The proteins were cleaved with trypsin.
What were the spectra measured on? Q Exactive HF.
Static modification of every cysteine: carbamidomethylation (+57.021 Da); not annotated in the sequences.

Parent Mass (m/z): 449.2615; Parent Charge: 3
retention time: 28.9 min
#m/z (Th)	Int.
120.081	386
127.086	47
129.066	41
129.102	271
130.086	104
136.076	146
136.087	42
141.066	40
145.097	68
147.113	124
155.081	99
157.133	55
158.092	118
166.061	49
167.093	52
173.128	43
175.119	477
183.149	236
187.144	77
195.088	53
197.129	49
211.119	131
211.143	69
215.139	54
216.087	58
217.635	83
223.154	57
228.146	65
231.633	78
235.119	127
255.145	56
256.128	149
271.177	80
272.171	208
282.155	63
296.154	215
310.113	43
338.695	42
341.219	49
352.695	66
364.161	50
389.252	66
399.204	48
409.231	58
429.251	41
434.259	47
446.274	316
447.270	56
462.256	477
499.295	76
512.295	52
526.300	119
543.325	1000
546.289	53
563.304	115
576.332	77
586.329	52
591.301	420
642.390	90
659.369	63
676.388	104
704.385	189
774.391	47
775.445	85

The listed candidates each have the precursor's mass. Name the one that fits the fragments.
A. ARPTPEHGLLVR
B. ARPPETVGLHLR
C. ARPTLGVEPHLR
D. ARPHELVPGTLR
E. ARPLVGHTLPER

Answer: D
Matched fragment ions of the b and y series: 3 for A, 3 for B, 3 for C, 13 for D and 3 for E.

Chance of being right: 0.99
Interpreted peaks: y1 (175.119), y3 (389.252), y4 (446.274), y5 (543.325), y6 (642.390), b2 (228.146), b4 (462.256), b4 2+ (231.633), b5 (591.301), b5 2+ (296.154), b6 (704.385), b6 2+ (352.695), b11 2+ (586.329), y1-NH3 (158.092), y2-NH3 (271.177), y4-NH3 (429.251), y5-NH3 (526.300), b2-NH3 (211.119), a4 (434.259), a5 (563.304), a6 (676.388), PG-CO internal (127.086), PG internal (155.081), TL-CO internal (187.144), VP internal (197.129), TL internal (215.139), PH internal (235.119), PGT internal (256.128), PHE internal (364.161)